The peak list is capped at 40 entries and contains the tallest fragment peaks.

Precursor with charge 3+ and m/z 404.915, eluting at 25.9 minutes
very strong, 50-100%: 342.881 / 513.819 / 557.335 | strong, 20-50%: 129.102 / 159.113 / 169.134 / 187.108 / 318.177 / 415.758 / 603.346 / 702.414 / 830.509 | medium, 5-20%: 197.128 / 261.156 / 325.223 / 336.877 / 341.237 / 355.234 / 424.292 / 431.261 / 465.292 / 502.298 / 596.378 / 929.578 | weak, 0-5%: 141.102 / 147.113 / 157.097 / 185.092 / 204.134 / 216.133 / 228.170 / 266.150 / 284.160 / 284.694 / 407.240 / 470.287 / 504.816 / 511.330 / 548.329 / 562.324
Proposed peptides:
1) VSPVKVTALGGGK, probability 0.99
Chemical formula: C54H97N15O16
Explained intensity: 95%
Neutral mass: 1211.723 Da
Order not fixed by the main ion series: none
Peak identities:
* 147.113 = y1+
* 204.134 = y2+
* 261.156 = y3+
* 318.177 = y4+
* 431.261 = y5+
* 216.133 = y5++
* 502.298 = y6+
* 603.346 = y7+
* 702.414 = y8+
* 830.509 = y9+
* 415.758 = y9++
* 929.578 = y10+
* 465.292 = y10++
* 513.819 = y11++
* 342.881 = y11+++
* 557.335 = y12++
* 187.108 = b2+
* 284.160 = b3+
* 129.102 = y1-H2O+
* 407.240 = y9-NH3++
* 504.816 = y11-H2O++
* 548.329 = y12-H2O++
* 266.150 = b3-H2O+
* 159.113 = a2+
* 157.097 = int. SP-CO
* 169.134 = int. PV-CO
* 185.092 = int. SP
* 197.128 = int. PV
* 228.170 = int. VK
* 325.223 = int. PVK
* 424.292 = int. PVKV
* 596.378 = int. PVKVTA

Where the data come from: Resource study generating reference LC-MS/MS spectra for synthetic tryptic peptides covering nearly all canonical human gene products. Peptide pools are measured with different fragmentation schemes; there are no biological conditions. Conditions of this sample: run type: standard. The fragments were produced by HCD. The sample consists of synthetic peptides.